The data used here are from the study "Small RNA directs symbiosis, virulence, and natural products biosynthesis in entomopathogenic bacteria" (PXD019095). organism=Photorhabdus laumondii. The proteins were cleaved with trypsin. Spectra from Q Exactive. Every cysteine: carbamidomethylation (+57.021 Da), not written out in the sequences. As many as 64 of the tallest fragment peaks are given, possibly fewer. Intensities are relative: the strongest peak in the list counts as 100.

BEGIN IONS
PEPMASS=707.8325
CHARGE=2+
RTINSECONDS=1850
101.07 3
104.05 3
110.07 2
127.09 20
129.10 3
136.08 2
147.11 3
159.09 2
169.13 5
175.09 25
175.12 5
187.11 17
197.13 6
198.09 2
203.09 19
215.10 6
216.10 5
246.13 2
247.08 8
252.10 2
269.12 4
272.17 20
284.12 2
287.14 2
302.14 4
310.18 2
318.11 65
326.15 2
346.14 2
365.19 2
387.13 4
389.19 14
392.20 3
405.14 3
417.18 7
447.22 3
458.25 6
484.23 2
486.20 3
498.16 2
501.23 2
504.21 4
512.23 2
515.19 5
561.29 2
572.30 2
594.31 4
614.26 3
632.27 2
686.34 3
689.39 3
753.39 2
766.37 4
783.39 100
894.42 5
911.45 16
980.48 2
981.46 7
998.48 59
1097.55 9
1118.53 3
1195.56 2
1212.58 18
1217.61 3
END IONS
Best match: AMDVSQPNNWPR [0.99]
Modifications: none
Molecular formula: C60H91N19O19S
Monoisotopic mass: 1413.6459 Da
Taxon: Photorhabdus laumondii
Observed mass: 1413.650 Da
Specificity: one end was not made by the enzyme
Stretches of unproven order: A1-M2
Assigned peaks: 175.12 is y1; 272.17 is y2; 458.25 is y3; 572.30 is y4; 686.34 is y5; 783.39 is y6; 392.20 is y6^2; 911.45 is y7; 998.48 is y8; 1097.55 is y9; 1212.58 is y10; 203.09 is b2; 318.11 is b3; 417.18 is b4; 504.21 is b5; 632.27 is b6; 766.37 is y6-NH3; 894.42 is y7-NH3; 980.48 is y8-H2O; 981.46 is y8-NH3; 486.20 is b5-H2O; 614.26 is b6-H2O; 175.09 is a2; 389.19 is a4; 187.11 is VS internal; 198.09 is SQ-H2O internal; 215.10 is DV internal; 216.10 is SQ internal; 247.08 is MD internal; 284.12 is DVS-H2O internal; 302.14 is DVS internal; 326.15 is PNN internal; 346.14 is MDV internal; 512.23 is PNNW internal; 101.07 is imm(Q); 104.05 is imm(M); 159.09 is imm(W)